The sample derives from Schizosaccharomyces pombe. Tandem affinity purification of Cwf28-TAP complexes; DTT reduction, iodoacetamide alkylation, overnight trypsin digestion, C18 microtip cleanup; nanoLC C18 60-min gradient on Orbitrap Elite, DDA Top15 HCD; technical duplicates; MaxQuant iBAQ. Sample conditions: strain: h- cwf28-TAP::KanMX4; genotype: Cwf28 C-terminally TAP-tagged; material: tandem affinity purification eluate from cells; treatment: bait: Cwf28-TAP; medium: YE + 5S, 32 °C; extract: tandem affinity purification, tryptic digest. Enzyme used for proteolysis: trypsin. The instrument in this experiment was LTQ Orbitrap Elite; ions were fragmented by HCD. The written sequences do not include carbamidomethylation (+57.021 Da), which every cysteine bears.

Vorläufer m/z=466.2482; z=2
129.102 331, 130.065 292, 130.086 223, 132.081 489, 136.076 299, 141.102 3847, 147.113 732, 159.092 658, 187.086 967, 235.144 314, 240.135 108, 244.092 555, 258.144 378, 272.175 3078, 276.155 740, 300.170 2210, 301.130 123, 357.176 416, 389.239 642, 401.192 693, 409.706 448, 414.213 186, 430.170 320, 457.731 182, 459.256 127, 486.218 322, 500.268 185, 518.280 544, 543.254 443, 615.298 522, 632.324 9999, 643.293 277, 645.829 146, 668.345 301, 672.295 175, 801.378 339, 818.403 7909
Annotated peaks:
129.102	y1-H2O
130.086	y1-NH3
147.113	y1
159.092	imm W
244.092	internal NE
258.144	y2-H2O
272.175	a2
276.155	y2
300.170	b2
301.130	internal WN
357.176	internal NEI
389.239	y3
401.192	y6-NH3++
409.706	y6++
414.213	b3
430.170	internal WNE
457.731	parent-NH3++
486.218	internal NEIE
500.268	y4-H2O
518.280	y4
543.254	b4
615.298	y5-NH3
632.324	y5
801.378	y6-NH3
818.403	y6
Peptide candidates:
- LWNEIEK (99%)
PTMs: none; Chemical formula: C43H66N10O13; Explained intensity: 81%; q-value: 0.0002; Source protein: Pre-mRNA-splicing factor cwf11 (cwf11, O94508); Species: Schizosaccharomyces pombe; Order not shown by the fragments: none